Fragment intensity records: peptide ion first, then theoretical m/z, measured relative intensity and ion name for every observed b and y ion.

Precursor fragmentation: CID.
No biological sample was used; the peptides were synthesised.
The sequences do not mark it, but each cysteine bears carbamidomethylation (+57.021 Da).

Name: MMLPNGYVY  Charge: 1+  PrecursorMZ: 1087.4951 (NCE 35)
(587.2680 : 2) <b5+>
(644.2895 : 10) <b6+>
(712.3301 : 100) <y6+>
(807.3528 : 41) <b7+>
(825.4141 : 45) <y7+>
(906.4212 : 82) <b8+>
(956.4546 : 1) <y8+>

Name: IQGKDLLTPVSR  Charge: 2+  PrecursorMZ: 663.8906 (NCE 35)
(242.1499 : 15) <b2+>
(262.1510 : 3) <y2+>
(299.1714 : 6) <b3+>
(393.2476 : 2) <y7++>
(427.2664 : 6) <b4+>
(435.2582 : 1) <b8++>
(458.2722 : 80) <y4+>
(514.8086 : 19) <y9++>
(533.3188 : 3) <b10++>
(542.2933 : 21) <b5+>
(543.3193 : 61) <y10++>
(559.3198 : 76) <y5+>
(576.8348 : 8) <b11++>
(607.3486 : 26) <y11++>
(655.3774 : 49) <b6+>
(672.4039 : 47) <y6+>
(768.4614 : 31) <b7+>
(785.4880 : 53) <y7+>
(869.5091 : 31) <b8+>
(900.5149 : 100) <y8+>
(966.5618 : 1) <b9+>
(1028.6099 : 9) <y9+>
(1065.6302 : 3) <b10+>
(1085.6313 : 85) <y10+>
(1152.6624 : 3) <b11+>

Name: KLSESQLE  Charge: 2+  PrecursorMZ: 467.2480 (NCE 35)
(148.0604 : 24) <y1+>
(242.1863 : 7) <b2+>
(261.1445 : 29) <y2+>
(329.2183 : 6) <b3+>
(337.1794 : 3) <b6++>
(389.2031 : 3) <y3+>
(393.7214 : 19) <b7++>
(458.2609 : 55) <b4+>
(476.2351 : 7) <y4+>
(545.2930 : 6) <b5+>
(605.2777 : 3) <y5+>
(673.3515 : 47) <b6+>
(692.3098 : 9) <y6+>
(786.4356 : 100) <b7+>

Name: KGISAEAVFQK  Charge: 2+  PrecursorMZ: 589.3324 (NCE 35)
(186.1237 : 2) <b2+>
(275.1714 : 8) <y2+>
(299.2078 : 9) <b3+>
(329.1819 : 2) <b7++>
(378.7162 : 2) <b8++>
(386.2398 : 5) <b4+>
(422.2398 : 43) <y3+>
(440.2322 : 4) <y8++>
(452.2504 : 3) <b9++>
(457.2769 : 11) <b5+>
(496.7742 : 2) <y9++>
(516.2797 : 3) <b10++>
(521.3082 : 13) <y4+>
(525.2849 : 1) <y10++>
(592.3453 : 2) <y5+>
(657.3566 : 17) <b7+>
(721.3879 : 23) <y6+>
(756.4250 : 85) <b8+>
(792.4250 : 26) <y7+>
(879.4570 : 67) <y8+>
(903.4935 : 53) <b9+>
(992.5411 : 20) <y9+>
(1031.5520 : 47) <b10+>
(1049.5626 : 100) <y10+>